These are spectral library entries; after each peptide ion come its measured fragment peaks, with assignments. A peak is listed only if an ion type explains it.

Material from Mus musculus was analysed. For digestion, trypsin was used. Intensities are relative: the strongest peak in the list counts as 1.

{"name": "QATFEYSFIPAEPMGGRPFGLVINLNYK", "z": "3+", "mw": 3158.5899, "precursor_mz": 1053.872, "Mz": [1037.050, 120.081, 888.484, 560.236, 200.103, 1210.643, 1093.595, 277.118, 424.219, 298.139, 283.140, 431.192, 310.176, 301.150, 651.347, 559.250, 172.108, 1028.538, 1775.968, 1292.172, 378.165, 1167.132, 2073.102, 380.159, 169.097, 537.303, 136.076, 1047.866, 249.123, 284.122, 577.260, 956.416, 147.113, 182.093, 723.302, 129.102, 1069.504, 235.107, 764.438, 430.209, 183.076, 221.128, 228.134, 398.169, 722.313, 953.013, 101.072, 1356.699, 407.193], "relInt": [1.00, 0.30, 0.25, 0.18, 0.18, 0.17, 0.17, 0.16, 0.15, 0.14, 0.14, 0.13, 0.12, 0.11, 0.10, 0.10, 0.10, 0.09, 0.09, 0.09, 0.09, 0.08, 0.08, 0.08, 0.07, 0.07, 0.07, 0.07, 0.06, 0.06, 0.06, 0.06, 0.06, 0.06, 0.06, 0.06, 0.06, 0.05, 0.05, 0.05, 0.05, 0.05, 0.05, 0.05, 0.04, 0.04, 0.04, 0.04, 0.04], "label": ["y19(2+)", "immonium F", "y16(2+)", "b5-NH3", "b2", "y22(2+)", "y20(2+)", "int FE", "y3", "int PAE", "b3-H2O", "b4-NH3", "y2", "b3", "y5", "b5-H2O", "a2", "y19-NH3(2+)", "y16", "y23(2+)", "int TFE", "y21(2+)", "y19", "int YSF-H2O", "int PA", "y4", "immonium Y", "precursor-H2O(3+)", "int TF", "b3-NH3", "b5", "b8-H2O", "y1", "b2-H2O", "b6-NH3", "y1-H2O", "b9-H2O", "int SF", "y6", "b4-H2O", "b2-NH3", "int TF-CO", "int IN", "int YSF", "b6-H2O", "y17(2+)", "a1", "y24(2+)", "y3-NH3"]}
Posterior probability: 0.99

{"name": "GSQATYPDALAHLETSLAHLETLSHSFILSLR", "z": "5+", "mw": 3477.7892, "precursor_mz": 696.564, "Mz": [136.076, 101.071, 110.072, 957.850, 835.503, 748.477, 601.401, 273.119, 488.318, 284.124, 255.108, 1077.573, 120.081, 802.102, 344.155, 1059.594, 758.429, 127.050, 1134.129, 145.061, 693.369, 972.558, 213.087, 701.887, 175.119, 551.641, 862.979, 397.208, 826.954, 1202.656, 1402.776, 468.244, 925.494, 825.792, 862.477, 605.299, 375.234, 590.252], "relInt": [1.00, 0.97, 0.69, 0.59, 0.45, 0.31, 0.26, 0.26, 0.26, 0.25, 0.23, 0.19, 0.18, 0.18, 0.18, 0.18, 0.17, 0.16, 0.15, 0.14, 0.14, 0.13, 0.13, 0.13, 0.13, 0.13, 0.12, 0.12, 0.12, 0.12, 0.11, 0.11, 0.11, 0.11, 0.11, 0.10, 0.10, 0.09], "label": ["immonium Y", "immonium Q", "immonium H", "y26(3+)", "y7", "y6", "y5", "b3", "y4", "int PDA", "b3-H2O", "y19(2+)", "immonium F", "y21(3+)", "b4", "y9", "y13(2+)", "b2-H2O", "y20(2+)", "b2", "y12-NH3(2+)", "y8", "int PD", "y12(2+)", "y1", "y14(3+)", "y15(2+) 13C", "int PDAL", "y14(2+)", "y21(2+)", "y12", "int PDALA", "y25(3+)", "y22(3+)", "y15(2+)", "int PDALAH", "y3", "b6-H2O"]}
Posterior probability: 0.99

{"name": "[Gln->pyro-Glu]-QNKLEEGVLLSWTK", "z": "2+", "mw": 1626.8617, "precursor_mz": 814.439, "Mz": [129.102, 467.260, 521.271, 248.160, 1161.616, 449.250, 903.529, 337.150, 1032.571, 159.092, 434.240, 147.113, 747.438, 634.356, 596.304, 354.176, 1274.695, 130.086, 439.266, 450.240, 230.149, 336.167, 725.341, 805.935, 994.520, 881.439, 1143.600, 702.398, 846.503, 701.903, 1107.601, 1014.565, 274.119, 805.429, 568.311, 102.055, 853.443, 201.123, 864.417, 578.293, 863.433, 966.528, 226.081, 243.135, 503.267, 707.336], "relInt": [1.00, 0.73, 0.56, 0.55, 0.48, 0.46, 0.41, 0.40, 0.35, 0.35, 0.30, 0.30, 0.29, 0.26, 0.25, 0.22, 0.20, 0.18, 0.18, 0.14, 0.14, 0.13, 0.13, 0.12, 0.11, 0.11, 0.10, 0.08, 0.08, 0.08, 0.07, 0.07, 0.07, 0.07, 0.06, 0.06, 0.06, 0.05, 0.05, 0.05, 0.05, 0.05, 0.05, 0.04, 0.04, 0.04], "label": ["y1-H2O", "b4", "y4", "y2", "y10", "b4-H2O", "y8", "b3-NH3", "y9", "immonium W", "y3", "y1", "y6", "y5", "b5", "b3", "y11", "y1-NH3", "a4", "b4-NH3", "y2-H2O", "b3-H2O", "b6", "precursor-H2O(2+) 13C", "b9", "b8", "y10-H2O", "y12(2+) 13C", "y7", "y12(2+)", "b10", "y9-H2O", "int SW", "precursor-H2O(2+)", "a5", "immonium E", "a8", "int LS", "b8-NH3", "b5-H2O", "b8-H2O", "a9", "b2", "int LE", "y4-H2O", "b6-H2O"]}
Posterior probability: 0.99